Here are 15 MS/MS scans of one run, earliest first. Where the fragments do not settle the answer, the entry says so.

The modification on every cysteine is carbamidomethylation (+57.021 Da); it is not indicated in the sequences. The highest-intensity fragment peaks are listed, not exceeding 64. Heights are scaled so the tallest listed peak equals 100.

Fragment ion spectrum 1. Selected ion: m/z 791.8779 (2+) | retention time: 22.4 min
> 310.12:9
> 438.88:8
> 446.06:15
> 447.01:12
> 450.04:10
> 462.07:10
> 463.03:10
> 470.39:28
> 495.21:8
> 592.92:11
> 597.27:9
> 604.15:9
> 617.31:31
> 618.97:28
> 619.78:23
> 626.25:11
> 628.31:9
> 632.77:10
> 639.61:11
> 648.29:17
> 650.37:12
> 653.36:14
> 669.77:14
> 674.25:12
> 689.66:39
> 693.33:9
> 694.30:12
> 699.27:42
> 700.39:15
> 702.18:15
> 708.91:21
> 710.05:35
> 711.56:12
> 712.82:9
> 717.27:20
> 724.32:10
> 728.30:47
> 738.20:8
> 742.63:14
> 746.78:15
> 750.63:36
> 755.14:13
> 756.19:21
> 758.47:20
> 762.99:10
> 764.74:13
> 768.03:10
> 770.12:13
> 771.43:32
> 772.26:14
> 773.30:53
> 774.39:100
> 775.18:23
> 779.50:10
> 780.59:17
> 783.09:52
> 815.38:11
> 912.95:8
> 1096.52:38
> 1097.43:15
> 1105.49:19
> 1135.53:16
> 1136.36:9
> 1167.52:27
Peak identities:
m/z 310.12: y2 +YK
m/z 728.30: y6
m/z 815.38: y7 +S
m/z 1096.52: y10 +SGH
m/z 1167.52: y11 +A
m/z 648.29: y12 2+ +Q
m/z 699.27: y13 2+ +T
m/z 653.36: y5-H2O
m/z 783.09: precursor-H2O 2+
m/z 1097.43: y10 isotope
Hits:
1. VSTQASGHSGPYTYK (prob. 99%)
Formula: C69H103N19O24
Calculated mass: 1581.7423 Da
Matched intensity: 22%
Neutral mass: 1581.741 Da
Residues the ladder does not order: V1-S2, S6-H8, G10-T13, Y14-K15

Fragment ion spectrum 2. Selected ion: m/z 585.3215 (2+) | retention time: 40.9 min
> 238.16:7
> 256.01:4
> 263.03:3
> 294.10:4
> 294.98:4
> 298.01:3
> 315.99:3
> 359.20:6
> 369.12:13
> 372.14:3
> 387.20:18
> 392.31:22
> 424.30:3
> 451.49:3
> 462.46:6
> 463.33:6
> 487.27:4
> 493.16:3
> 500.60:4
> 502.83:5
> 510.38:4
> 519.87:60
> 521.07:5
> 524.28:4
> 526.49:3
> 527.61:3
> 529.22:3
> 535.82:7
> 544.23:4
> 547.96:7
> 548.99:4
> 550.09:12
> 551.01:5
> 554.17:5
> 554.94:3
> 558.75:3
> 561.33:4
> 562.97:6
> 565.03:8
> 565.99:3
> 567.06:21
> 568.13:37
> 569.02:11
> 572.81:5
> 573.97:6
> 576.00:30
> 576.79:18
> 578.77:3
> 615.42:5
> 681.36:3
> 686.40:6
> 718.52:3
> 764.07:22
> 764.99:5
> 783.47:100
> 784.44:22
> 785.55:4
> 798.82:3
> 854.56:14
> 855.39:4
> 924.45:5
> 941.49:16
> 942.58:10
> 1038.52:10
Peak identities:
m/z 487.27: y5
m/z 615.42: y7 +GA
m/z 686.40: y8 +A
m/z 783.47: y9 +P
m/z 392.31: y9 2+
m/z 854.56: y10 +A
m/z 941.49: y11 +S
m/z 1038.52: y12 +P
m/z 519.87: y12 2+
m/z 387.20: b4
m/z 924.45: b11
m/z 369.12: b4-H2O
m/z 576.00: precursor-H2O 2+
m/z 784.44: y9 isotope
m/z 855.39: y10 isotope
m/z 942.58: y11 isotope
Hits:
1. MPSAPAGAGALVK (prob. 99%)
Formula: C51H88N14O15S
Calculated mass: 1168.6274 Da
Matched intensity: 53%
Neutral mass: 1168.628 Da
Residues the ladder does not order: G7-A8, G9-L11, V12-K13

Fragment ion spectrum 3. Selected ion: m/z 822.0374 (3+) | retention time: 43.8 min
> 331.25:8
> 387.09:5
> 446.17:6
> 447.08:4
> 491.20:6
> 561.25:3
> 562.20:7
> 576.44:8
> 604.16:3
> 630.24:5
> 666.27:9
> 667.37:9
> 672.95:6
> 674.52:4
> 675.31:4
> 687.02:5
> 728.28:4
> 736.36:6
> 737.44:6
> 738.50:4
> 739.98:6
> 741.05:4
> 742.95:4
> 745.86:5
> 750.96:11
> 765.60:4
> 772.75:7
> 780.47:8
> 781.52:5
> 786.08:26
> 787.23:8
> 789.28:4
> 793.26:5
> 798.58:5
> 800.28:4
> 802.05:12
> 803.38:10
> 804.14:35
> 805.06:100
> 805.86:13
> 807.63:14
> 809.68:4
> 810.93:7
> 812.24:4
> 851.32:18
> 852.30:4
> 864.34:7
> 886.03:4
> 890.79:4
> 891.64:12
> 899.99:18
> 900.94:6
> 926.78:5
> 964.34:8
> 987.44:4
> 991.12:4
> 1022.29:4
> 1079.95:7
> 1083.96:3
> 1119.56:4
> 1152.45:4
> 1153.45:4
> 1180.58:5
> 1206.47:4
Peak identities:
m/z 666.27: y5
m/z 851.32: y7 +NA
m/z 964.34: y8 +I
m/z 1206.47: y10 +NQ
m/z 805.06: y14 2+
m/z 750.96: b15 2+
m/z 807.63: b16 2+ +I
m/z 864.34: b17 2+ +N
m/z 899.99: b18 2+ +A
m/z 852.30: y7 isotope
Hits:
1. LSDSAGHSTESSVNQINAPFDCK (prob. 90%)
Formula: C101H158N30O40S
Calculated mass: 2463.0972 Da
Matched intensity: 36%
Neutral mass: 2463.090 Da
Residues the ladder does not order: L1-T9, E10-V13, N14-Q15, P19-K23

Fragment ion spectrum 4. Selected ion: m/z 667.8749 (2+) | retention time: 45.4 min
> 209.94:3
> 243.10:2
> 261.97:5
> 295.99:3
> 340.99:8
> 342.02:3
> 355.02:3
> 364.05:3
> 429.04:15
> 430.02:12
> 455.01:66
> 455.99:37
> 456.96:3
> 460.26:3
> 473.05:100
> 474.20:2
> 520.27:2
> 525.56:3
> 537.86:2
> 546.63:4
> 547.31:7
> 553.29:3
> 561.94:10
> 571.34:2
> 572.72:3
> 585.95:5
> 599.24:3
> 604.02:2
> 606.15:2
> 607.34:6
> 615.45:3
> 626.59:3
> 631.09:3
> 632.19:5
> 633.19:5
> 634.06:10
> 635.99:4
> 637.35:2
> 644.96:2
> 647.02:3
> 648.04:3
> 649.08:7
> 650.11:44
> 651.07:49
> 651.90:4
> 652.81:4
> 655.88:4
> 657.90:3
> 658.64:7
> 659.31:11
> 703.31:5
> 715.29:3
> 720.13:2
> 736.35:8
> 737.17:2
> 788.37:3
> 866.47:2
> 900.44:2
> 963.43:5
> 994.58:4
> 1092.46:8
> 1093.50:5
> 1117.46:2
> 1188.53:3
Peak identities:
m/z 460.26: y4
m/z 547.31: y5 +S
m/z 703.31: y7 +GV
m/z 866.47: y8 +Y
m/z 994.58: y9 +Q
m/z 561.94: y10 2+ +Q
m/z 340.99: b3 +VLQ
m/z 632.19: b5 +QY
m/z 788.37: b7 +GV
Hits:
1. VLQQYGVSITAR (prob. 90%)
Formula: C59H99N17O18
Calculated mass: 1333.7354 Da
Matched intensity: 9%
Neutral mass: 1333.735 Da
Residues the ladder does not order: V1-L2, G6-V7, I9-R12

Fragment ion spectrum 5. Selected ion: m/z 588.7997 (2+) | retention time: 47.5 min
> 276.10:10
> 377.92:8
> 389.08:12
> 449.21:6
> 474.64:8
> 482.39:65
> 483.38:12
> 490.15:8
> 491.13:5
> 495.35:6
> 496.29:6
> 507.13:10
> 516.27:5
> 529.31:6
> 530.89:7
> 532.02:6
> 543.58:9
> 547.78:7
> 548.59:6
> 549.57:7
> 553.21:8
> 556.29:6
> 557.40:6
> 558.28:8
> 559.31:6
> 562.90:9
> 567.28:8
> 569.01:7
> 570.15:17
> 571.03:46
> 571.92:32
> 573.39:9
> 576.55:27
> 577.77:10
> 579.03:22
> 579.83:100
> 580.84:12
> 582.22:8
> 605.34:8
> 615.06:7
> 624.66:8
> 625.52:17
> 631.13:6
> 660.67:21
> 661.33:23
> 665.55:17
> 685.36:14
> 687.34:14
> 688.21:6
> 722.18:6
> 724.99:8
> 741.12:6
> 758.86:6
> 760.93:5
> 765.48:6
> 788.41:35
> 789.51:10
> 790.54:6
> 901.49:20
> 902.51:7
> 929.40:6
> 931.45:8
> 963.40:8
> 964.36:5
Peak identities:
m/z 558.28: y5
m/z 687.34: y6 +E
m/z 788.41: y7 +T
m/z 901.49: y8 +L
m/z 276.10: b2 +CD
m/z 389.08: b3 +L
m/z 490.15: b4 +T
m/z 579.83: precursor-H2O 2+
m/z 688.21: y6 isotope
m/z 789.51: y7 isotope
m/z 902.51: y8 isotope
Hits:
1. CDLTENLALK (prob. 90%)
Formula: C49H85N13O18S
Calculated mass: 1175.5856 Da
Matched intensity: 28%
Neutral mass: 1175.585 Da
Residues the ladder does not order: C1-D2, N6-K10

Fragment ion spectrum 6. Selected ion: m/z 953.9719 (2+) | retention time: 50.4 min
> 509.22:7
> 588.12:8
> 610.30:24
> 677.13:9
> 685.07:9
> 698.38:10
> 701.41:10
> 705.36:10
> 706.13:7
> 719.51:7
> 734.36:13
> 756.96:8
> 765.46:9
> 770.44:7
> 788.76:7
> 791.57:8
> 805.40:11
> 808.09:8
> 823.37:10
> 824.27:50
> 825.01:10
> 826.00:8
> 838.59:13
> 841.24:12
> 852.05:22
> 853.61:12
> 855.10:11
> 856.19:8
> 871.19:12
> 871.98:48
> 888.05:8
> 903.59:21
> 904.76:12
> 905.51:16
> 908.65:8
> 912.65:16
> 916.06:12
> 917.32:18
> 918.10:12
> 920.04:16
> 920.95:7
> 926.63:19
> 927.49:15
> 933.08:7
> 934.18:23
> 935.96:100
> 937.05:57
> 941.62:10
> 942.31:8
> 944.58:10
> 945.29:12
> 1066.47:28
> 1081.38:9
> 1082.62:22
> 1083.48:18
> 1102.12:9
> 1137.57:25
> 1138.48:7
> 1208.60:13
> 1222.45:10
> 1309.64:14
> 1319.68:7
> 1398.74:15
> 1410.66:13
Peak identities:
m/z 509.22: y5
m/z 610.30: y6 +T
m/z 824.27: y8 +TI
m/z 1066.47: y11 +NGA
m/z 1137.57: y12 +A
m/z 1208.60: y13 +A
m/z 1309.64: y14 +T
m/z 1410.66: y15 +T
m/z 770.44: b7
m/z 841.24: b8 +A
m/z 1398.74: b14
m/z 705.36: y7-H2O
m/z 823.37: b8-H2O
m/z 1138.48: y12 isotope
Hits:
1. FTFTTTAANGATITSSSTK (prob. 90%)
Formula: C82H131N21O31
Calculated mass: 1905.9320 Da
Matched intensity: 24%
Neutral mass: 1905.929 Da
Residues the ladder does not order: F1-T4, N9-A11, T12-I13, S15-K19

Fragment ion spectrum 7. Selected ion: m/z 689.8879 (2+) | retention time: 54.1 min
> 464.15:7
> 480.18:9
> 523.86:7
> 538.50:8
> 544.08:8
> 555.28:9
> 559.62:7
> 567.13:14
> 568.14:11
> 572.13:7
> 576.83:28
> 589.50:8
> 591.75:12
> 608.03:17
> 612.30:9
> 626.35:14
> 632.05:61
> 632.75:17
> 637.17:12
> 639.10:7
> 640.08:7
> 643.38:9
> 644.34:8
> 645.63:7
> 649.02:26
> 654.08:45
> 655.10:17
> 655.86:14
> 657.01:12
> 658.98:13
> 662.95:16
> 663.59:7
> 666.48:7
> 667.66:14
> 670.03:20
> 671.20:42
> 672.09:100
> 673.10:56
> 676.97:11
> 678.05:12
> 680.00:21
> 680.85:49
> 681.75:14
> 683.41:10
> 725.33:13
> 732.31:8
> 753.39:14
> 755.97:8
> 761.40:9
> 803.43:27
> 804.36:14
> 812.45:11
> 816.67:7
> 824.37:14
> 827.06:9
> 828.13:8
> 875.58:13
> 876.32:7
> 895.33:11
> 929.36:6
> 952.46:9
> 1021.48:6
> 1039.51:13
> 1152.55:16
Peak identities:
m/z 480.18: y4
m/z 567.13: y5 +S
m/z 654.08: y6 +S
m/z 753.39: y7 +V
m/z 824.37: y8 +A
m/z 895.33: y9 +A
m/z 952.46: y10 +G
m/z 1039.51: y11 +S
m/z 1152.55: y12 +L
m/z 576.83: y12 2+
m/z 555.28: b6
m/z 626.35: b7 +A
m/z 725.33: b8 +V
m/z 812.45: b9 +S
m/z 1021.48: y11-H2O
m/z 680.85: precursor-H2O 2+
m/z 655.10: y6 isotope
Hits:
1. IILSGAAVSSSFAR (prob. 99%)
Formula: C61H103N17O19
Calculated mass: 1377.7616 Da
Matched intensity: 28%
Neutral mass: 1377.761 Da
Residues the ladder does not order: S11-R14

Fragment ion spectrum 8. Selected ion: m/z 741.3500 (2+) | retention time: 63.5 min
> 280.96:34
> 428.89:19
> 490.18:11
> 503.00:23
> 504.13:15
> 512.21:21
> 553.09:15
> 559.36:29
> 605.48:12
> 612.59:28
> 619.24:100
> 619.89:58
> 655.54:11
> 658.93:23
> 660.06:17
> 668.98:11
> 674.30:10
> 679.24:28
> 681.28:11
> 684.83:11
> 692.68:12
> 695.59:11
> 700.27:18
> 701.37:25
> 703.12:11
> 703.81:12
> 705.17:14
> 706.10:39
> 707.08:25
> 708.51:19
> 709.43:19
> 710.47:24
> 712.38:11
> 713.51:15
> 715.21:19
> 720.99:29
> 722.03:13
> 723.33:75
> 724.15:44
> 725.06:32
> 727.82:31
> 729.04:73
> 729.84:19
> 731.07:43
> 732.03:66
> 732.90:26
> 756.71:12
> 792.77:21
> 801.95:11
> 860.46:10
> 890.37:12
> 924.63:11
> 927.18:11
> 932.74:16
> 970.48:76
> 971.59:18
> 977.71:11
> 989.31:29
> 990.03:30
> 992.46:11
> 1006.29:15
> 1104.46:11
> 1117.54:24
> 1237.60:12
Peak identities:
m/z 490.18: y4
m/z 674.30: y6 +AI
m/z 890.37: y8 +SE
m/z 1237.60: y11 +PYS
m/z 619.24: y11 2+
m/z 679.24: b6
m/z 992.46: b9 +EAI
m/z 732.03: precursor-H2O 2+
Hits:
1. DEPYSSEAIALMR (prob. 90%)
Formula: C63H100N16O23S
Calculated mass: 1480.6868 Da
Matched intensity: 16%
Neutral mass: 1480.685 Da
Residues the ladder does not order: D1-E2, P3-S5, A8-I9, A10-R13

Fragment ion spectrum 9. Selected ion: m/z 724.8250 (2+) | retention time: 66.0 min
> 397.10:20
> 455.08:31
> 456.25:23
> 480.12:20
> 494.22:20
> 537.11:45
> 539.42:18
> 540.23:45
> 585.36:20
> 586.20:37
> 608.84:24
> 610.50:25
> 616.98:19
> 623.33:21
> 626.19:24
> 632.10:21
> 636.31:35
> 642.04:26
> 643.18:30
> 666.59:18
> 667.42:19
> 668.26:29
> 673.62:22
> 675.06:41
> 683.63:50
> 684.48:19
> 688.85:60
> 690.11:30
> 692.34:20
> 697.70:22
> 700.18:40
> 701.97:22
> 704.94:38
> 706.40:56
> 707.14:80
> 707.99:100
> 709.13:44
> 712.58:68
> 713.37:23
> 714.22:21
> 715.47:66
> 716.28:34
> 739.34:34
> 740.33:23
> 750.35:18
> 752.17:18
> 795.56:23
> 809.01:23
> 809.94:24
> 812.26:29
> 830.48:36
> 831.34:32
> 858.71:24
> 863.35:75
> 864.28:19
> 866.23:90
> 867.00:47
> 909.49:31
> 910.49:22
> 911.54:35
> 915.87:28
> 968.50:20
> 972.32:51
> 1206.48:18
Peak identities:
m/z 540.23: y4
m/z 700.18: y5 +C
m/z 863.35: y6 +Y
m/z 1206.48: y9 +DDL
m/z 586.20: b5
m/z 455.08: b4-H2O
m/z 864.28: y6 isotope
Hits:
1. ELDDLYCVYMK (prob. 90%)
Formula: C64H97N13O21S2
Calculated mass: 1447.6363 Da
Matched intensity: 12%
Neutral mass: 1447.635 Da
Residues the ladder does not order: E1-L2, D3-L5, V8-K11

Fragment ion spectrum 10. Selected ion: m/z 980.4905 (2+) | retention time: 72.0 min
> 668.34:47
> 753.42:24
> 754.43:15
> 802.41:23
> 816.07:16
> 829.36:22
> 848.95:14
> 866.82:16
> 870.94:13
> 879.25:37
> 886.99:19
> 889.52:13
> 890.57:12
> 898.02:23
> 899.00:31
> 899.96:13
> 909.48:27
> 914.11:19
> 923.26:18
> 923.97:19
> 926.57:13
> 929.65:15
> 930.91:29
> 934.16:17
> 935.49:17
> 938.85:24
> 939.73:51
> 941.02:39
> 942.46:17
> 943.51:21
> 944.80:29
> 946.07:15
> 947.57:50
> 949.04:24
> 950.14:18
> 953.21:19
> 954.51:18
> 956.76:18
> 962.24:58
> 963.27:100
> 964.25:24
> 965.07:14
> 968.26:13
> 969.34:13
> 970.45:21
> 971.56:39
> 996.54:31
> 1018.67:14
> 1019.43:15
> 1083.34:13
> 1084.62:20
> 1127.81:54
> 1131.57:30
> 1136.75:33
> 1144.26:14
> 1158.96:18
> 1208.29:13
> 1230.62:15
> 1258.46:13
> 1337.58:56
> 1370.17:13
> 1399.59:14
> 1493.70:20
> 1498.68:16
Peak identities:
m/z 802.41: y8
m/z 889.52: y9 +S
m/z 1018.67: y10 +E
m/z 1131.57: y11 +L
m/z 1230.62: y12 +V
m/z 829.36: b8
m/z 942.46: b9 +L
m/z 1399.59: b14
m/z 1498.68: b15 +V
m/z 971.56: precursor-H2O 2+
Hits:
1. DPETGETVLESGALVLSDK (prob. 90%)
Formula: C83H138N20O34
Calculated mass: 1958.9684 Da
Matched intensity: 13%
Neutral mass: 1958.966 Da
Residues the ladder does not order: D1-T7, G12-L14, L16-K19

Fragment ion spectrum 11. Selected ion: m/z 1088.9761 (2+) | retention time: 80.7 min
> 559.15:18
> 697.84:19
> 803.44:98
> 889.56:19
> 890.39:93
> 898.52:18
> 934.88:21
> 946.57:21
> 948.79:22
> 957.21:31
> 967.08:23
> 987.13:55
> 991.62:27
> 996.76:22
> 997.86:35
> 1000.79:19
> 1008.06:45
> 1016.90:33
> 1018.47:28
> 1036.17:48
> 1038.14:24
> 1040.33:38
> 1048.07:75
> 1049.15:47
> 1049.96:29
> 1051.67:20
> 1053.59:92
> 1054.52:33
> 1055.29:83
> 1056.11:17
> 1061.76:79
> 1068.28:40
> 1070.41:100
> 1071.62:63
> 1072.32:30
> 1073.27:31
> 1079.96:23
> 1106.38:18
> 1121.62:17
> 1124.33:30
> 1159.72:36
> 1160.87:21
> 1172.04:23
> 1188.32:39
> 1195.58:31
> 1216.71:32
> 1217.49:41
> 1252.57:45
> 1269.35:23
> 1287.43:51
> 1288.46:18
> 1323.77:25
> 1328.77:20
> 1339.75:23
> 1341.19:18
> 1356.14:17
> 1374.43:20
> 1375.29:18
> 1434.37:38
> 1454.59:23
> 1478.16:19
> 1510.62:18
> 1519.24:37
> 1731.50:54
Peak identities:
m/z 803.44: y7
m/z 890.39: y8 +S
m/z 1053.59: y9 +Y
m/z 1216.71: y10 +Y
m/z 1124.33: b9
m/z 1287.43: b10 +Y
m/z 1374.43: b11 +S
m/z 1106.38: b9-H2O
m/z 1269.35: b10-H2O
m/z 1079.96: precursor-H2O 2+
m/z 1054.52: y9 isotope
m/z 1288.46: b10 isotope
m/z 1375.29: b11 isotope
Hits:
1. DDDLDEEEYYSPFLGIEK (prob. 90%)
Formula: C97H137N19O38
Calculated mass: 2175.9372 Da
Matched intensity: 24%
Neutral mass: 2175.938 Da
Residues the ladder does not order: D1-E8, P12-K18

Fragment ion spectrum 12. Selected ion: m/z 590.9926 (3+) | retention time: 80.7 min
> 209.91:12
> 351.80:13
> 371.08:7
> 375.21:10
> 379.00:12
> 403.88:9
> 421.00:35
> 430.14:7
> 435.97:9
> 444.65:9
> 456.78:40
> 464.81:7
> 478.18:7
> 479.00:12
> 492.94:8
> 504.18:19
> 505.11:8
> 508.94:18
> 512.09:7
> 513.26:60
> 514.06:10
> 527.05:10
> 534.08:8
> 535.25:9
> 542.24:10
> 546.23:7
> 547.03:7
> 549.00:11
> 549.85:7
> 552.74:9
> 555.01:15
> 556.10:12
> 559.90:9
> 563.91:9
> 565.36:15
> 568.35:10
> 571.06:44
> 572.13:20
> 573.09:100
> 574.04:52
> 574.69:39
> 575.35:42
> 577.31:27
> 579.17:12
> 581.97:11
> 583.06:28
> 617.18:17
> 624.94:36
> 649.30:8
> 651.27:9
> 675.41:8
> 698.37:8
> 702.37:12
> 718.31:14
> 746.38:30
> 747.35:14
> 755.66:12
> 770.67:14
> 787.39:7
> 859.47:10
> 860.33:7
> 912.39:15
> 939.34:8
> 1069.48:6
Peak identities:
m/z 702.37: y6
m/z 351.80: y6 2+
m/z 912.39: y8 +PL
m/z 456.78: y8 2+
m/z 513.26: y9 2+ +I
m/z 651.27: y11 2+ +IY
m/z 746.38: b6
m/z 859.47: b7 +I
m/z 430.14: b7 2+
m/z 479.00: b8 2+ +P
m/z 1069.48: b9 +L
m/z 535.25: b9 2+
m/z 755.66: b13 2+
m/z 565.36: b5-H2O
m/z 574.69: b10-H2O 2+
m/z 747.35: b6 isotope
m/z 860.33: b7 isotope
Hits:
1. LDQLIYIPLPDVESR (prob. 90%)
Formula: C81H131N19O25
Calculated mass: 1769.9564 Da
Matched intensity: 29%
Neutral mass: 1769.956 Da
Residues the ladder does not order: L1-L4, I5-Y6, P10-E13, S14-R15

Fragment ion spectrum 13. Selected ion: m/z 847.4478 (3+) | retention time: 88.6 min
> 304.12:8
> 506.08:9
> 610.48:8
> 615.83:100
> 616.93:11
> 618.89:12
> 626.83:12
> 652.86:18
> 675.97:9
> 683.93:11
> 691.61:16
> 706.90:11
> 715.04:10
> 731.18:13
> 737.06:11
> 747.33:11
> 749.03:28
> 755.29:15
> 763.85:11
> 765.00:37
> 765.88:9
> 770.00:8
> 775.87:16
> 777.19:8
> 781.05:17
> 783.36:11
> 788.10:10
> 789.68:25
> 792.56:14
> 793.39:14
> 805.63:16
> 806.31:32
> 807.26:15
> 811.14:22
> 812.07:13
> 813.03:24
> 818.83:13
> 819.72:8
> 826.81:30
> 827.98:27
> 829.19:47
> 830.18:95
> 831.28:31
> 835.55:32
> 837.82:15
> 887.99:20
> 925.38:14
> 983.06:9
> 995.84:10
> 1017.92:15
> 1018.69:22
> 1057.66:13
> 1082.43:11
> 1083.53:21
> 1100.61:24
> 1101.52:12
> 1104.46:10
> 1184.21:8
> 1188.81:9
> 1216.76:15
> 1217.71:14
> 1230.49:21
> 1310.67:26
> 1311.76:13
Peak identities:
m/z 304.12: y2 +ER
m/z 506.08: y4 +MA
m/z 1230.49: y11
m/z 615.83: y11 2+
m/z 835.55: y15 2+
m/z 1057.66: y20 2+
m/z 1100.61: b11
m/z 1310.67: b13 +PI
m/z 818.83: b16 2+ +PEV
m/z 1083.53: b21 2+
m/z 1101.52: b11 isotope
m/z 1311.76: b13 isotope
Hits:
1. IISLGIGDTTEPIPEVITNAMAER (prob. 90%)
Formula: C110H186N28O38S
Calculated mass: 2539.3204 Da
Matched intensity: 24%
Neutral mass: 2539.322 Da
Residues the ladder does not order: I1-L4, G5-T9, T10-E11, P12-I13, P14-V16, I17-A20, E23-R24

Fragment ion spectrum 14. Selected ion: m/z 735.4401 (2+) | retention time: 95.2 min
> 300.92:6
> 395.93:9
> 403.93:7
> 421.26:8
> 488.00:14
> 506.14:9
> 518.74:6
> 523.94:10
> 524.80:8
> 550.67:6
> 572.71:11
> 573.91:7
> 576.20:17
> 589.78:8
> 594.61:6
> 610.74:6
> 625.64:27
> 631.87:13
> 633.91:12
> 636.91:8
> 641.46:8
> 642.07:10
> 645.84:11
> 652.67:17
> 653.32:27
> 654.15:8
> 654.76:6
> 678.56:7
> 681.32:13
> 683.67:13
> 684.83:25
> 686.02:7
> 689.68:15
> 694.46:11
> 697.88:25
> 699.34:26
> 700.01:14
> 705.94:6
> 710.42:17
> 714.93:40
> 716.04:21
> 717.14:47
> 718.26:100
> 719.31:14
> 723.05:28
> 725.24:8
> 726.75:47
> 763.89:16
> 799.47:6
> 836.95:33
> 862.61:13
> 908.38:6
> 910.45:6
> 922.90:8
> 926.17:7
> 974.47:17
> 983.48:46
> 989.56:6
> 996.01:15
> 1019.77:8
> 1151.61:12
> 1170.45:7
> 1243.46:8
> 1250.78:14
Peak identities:
m/z 983.48: y10
m/z 1151.61: b10
m/z 1250.78: b11 +V
m/z 641.46: y7-H2O
m/z 908.38: b8-NH3
m/z 726.75: precursor-H2O 2+
Hits:
1. LIFIPINNIIVGSG (prob. 90%)
Formula: C70H116N16O18
Calculated mass: 1468.8654 Da
Matched intensity: 13%
Neutral mass: 1468.866 Da
Residues the ladder does not order: L1-I4, P5-I10, G12-G14

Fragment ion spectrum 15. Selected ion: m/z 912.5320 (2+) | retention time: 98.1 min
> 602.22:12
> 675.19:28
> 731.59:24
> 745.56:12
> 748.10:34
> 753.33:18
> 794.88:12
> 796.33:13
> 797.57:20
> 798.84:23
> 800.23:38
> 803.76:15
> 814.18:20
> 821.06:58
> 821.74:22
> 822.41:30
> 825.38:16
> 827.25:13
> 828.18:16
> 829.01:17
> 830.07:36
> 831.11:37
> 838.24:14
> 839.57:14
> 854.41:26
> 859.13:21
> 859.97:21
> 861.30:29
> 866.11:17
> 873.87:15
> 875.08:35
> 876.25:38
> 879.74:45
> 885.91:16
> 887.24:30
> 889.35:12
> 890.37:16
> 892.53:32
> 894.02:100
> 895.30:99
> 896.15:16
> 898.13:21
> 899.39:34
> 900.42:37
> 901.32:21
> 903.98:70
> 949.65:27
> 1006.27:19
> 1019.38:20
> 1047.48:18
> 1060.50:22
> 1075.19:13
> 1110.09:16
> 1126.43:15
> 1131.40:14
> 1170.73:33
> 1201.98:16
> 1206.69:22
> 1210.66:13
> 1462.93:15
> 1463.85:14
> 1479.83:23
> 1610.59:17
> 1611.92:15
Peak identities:
m/z 731.59: y7
m/z 1170.73: y12
m/z 798.84: y16 2+
m/z 753.33: b7
m/z 1206.69: b12
m/z 1462.93: b15 +NAA
m/z 1479.83: y15-NH3
m/z 903.98: precursor-H2O 2+
m/z 1463.85: b15 isotope
Hits:
1. DLVNLVVVAGLLNAAQSK (prob. 60%)
2. NLHVRRFADLLGLTAK (prob. 15%)
More than one peptide fits the precursor and some of the fragments.
Neutral mass: 1823.049 Da

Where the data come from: The protein sample was treated with trypsin for digestion. Precursors were fragmented using CID. Fragment tolerance: 0.5 m/z.